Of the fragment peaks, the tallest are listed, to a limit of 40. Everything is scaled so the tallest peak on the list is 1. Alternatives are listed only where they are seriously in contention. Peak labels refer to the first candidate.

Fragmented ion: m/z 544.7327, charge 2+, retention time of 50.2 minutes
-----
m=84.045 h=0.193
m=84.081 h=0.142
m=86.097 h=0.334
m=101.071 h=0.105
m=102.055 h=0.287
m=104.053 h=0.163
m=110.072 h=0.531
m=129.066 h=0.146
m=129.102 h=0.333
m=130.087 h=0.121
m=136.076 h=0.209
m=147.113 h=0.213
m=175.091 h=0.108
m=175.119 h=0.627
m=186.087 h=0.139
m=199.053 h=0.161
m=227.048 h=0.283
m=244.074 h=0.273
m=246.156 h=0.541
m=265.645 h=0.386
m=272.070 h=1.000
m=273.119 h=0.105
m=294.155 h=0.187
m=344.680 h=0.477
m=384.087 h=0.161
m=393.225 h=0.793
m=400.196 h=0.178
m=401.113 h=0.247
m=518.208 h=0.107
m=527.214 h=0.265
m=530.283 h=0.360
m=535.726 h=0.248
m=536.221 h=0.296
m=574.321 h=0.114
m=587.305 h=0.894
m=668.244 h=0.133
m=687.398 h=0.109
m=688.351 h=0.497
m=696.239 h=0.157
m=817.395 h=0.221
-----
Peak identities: 175.119 = y1 +R | 246.156 = y2 +A | 393.225 = y3 +F | 530.283 = y4 +H | 265.645 = y4++ | 587.305 = y5 +G | 294.155 = y5++ | 244.074 = b2 +[+26.0157]-C[+57.0215]G | 696.239 = b6 | 668.244 = a6 | 535.726 = precursor-H2O++ | 536.221 = precursor-NH3++ | 84.045 = immonium E-H2O | 102.055 = immonium E | 110.072 = immonium H
Candidates:
* [+26.0157]-C[+57.0215]GEEGHFAR (85%)
PTMs: an acetaldehyde adduct on the N-terminus and carbamidomethylation on C1; Explained intensity: 50%; Bond coverage: 6 of 8; From protein: RNA helicase (J7GY52); Observed mass: 1087.451 Da

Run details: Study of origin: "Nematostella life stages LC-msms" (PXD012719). In terms of species, the sample is from Nematostella vectensis. Digest: trypsin. Instrument: Q Exactive; fragmentation: HCD.